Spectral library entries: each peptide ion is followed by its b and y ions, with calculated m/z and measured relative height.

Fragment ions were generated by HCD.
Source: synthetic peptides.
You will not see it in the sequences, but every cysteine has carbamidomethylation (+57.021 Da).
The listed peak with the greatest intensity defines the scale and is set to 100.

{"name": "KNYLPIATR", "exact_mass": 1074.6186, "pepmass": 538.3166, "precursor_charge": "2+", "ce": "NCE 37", "peak_mz": [175.119, 243.145, 276.167, 279.174, 347.204, 365.218, 406.208, 460.288, 474.269, 519.293, 557.341, 670.425, 833.488, 947.531], "abundance": [12, 6, 2, 2, 4, 2, 5, 3, 9, 3, 100, 24, 37, 50], "ion": ["y1", "b2", "y2", "y5(2+)", "y3", "b6(2+)", "b3", "y4", "y8(2+)", "b4", "y5", "y6", "y7", "y8"]}

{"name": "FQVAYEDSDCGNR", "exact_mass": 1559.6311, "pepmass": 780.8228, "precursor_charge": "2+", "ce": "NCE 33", "peak_mz": [175.119, 276.134, 289.162, 346.183, 375.203, 446.240, 506.214, 621.241, 708.273, 823.300, 952.343, 1115.406, 1186.443, 1285.511], "abundance": [4, 100, 2, 3, 23, 5, 27, 3, 23, 18, 22, 33, 43, 33], "ion": ["y1", "b2", "y2", "y3", "b3", "b4", "y4", "y5", "y6", "y7", "y8", "y9", "y10", "y11"]}

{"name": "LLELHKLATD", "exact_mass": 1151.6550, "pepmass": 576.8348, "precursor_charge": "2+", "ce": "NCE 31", "peak_mz": [134.045, 227.175, 235.092, 306.130, 342.687, 356.218, 399.229, 459.792, 463.751, 469.302, 510.316, 520.293, 547.309, 606.361, 684.367, 734.456, 797.452, 847.540, 918.577, 926.494, 1039.578], "abundance": [8, 100, 49, 6, 11, 54, 19, 8, 50, 6, 14, 73, 42, 10, 70, 14, 43, 13, 20, 64, 9], "ion": ["y1", "b2", "y2", "y3", "y6(2+)", "b3", "y7(2+)", "b8(2+)", "y8(2+)", "b4", "b9(2+)", "y9(2+)", "y5", "b5", "y6", "b6", "y7", "b7", "b8", "y8", "y9"]}

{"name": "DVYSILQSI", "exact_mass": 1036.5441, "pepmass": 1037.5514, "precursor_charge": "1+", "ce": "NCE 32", "peak_mz": [132.102, 215.103, 219.134, 347.193, 378.166, 460.277, 465.198, 578.282, 691.366], "abundance": [6, 100, 2, 6, 60, 2, 66, 11, 6], "ion": ["y1", "b2", "y2", "y3", "b3", "y4", "b4", "b5", "b6"]}

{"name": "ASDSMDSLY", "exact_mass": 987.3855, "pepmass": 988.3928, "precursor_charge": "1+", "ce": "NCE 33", "peak_mz": [159.076, 182.081, 274.103, 295.165, 361.135, 492.176, 607.203, 694.235], "abundance": [40, 16, 40, 14, 100, 21, 25, 27], "ion": ["b2", "y1", "b3", "y2", "b4", "b5", "b6", "b7"]}